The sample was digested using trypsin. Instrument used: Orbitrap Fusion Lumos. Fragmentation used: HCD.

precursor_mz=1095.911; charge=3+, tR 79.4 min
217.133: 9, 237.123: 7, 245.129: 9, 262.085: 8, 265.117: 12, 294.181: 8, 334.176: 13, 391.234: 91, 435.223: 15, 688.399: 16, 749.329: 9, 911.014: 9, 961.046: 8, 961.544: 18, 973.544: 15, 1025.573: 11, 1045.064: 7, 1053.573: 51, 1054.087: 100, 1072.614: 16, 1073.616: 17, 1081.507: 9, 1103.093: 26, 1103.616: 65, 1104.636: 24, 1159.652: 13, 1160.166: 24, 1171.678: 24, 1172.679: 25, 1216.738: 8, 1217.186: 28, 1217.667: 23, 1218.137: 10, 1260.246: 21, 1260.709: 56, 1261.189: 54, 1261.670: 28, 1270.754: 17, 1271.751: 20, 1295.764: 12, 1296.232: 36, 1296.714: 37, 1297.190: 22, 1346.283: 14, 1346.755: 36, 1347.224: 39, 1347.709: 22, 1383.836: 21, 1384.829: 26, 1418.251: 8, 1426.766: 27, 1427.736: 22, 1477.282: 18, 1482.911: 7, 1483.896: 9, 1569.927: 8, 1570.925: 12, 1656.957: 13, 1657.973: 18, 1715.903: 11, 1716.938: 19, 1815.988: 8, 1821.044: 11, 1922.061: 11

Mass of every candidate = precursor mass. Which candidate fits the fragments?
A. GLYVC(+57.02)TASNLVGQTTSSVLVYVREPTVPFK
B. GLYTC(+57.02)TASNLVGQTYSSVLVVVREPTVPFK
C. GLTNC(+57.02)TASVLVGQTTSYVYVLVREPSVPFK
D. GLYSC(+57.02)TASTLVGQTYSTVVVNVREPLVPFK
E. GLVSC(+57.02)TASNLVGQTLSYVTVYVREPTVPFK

B fits best.

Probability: 0.99
What each peak is: 294.181 = y2+, 334.176 = b3+, 391.234 = y3+, 435.223 = b4+, 688.399 = y6+, 749.329 = b7-H2O+, 961.046 = y17++, 961.544 = y17++ iso1, 973.544 = y8+, 1045.064 = y19-NH3++, 1053.573 = y19++, 1072.614 = y9+, 1073.616 = y9+ iso1, 1081.507 = b10+, 1159.652 = y21++, 1171.678 = y10+, 1172.679 = y10+ iso1, 1270.754 = y11+, 1271.751 = y11+ iso1, 1383.836 = y12+, 1384.829 = y12+ iso1, 1482.911 = y13+, 1569.927 = y14+, 1570.925 = y14+ iso1, 1656.957 = y15+, 1657.973 = y15+ iso1